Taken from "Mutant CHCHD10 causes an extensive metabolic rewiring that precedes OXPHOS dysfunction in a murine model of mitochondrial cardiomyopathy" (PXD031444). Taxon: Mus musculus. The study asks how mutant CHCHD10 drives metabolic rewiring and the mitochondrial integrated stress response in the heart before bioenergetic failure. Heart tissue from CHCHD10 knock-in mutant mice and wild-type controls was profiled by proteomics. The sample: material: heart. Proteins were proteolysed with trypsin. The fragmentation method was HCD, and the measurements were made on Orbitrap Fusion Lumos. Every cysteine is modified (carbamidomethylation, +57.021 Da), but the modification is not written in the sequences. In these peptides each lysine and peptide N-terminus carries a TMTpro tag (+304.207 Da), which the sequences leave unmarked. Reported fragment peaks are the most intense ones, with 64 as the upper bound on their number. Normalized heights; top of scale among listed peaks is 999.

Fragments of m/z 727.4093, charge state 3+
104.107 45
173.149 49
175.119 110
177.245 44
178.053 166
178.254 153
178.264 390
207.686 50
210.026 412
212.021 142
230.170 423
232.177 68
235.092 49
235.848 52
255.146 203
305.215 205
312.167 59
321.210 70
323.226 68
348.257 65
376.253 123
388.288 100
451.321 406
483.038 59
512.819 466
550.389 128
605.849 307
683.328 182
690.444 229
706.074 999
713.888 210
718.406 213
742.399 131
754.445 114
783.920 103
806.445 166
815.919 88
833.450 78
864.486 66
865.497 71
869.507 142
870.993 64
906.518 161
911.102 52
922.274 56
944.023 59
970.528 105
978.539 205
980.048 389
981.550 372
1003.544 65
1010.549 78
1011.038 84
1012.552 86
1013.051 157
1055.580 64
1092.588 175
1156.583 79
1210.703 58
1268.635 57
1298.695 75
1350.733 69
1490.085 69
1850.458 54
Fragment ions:
305.215,intact tag
348.257,a1
376.253,b1
451.321,y1
512.819,b4++
550.389,y2
605.849,b6++
690.444,y4-CH4SO
706.074,precursor-CH4SO+++
713.888,b8++
742.399,b9++
754.445,y4
815.919,b10++
906.518,y6-CH4SO
970.528,y6
1092.588,y8-CH4SO
1156.583,y8
1210.703,b6
Proposed peptide: AKTN[+0.9840]ADTDGM[+15.9949]VK
P(correct): 0.98
PTMs: deamidation on N4 and oxidation on M10
Monoisotopic mass: 2179.1976 Da
Source protein: Dihydrolipoyl dehydrogenase, mitochondrial (Dld, O08749)
Taxon: Mus musculus
Observed mass: 2179.206 Da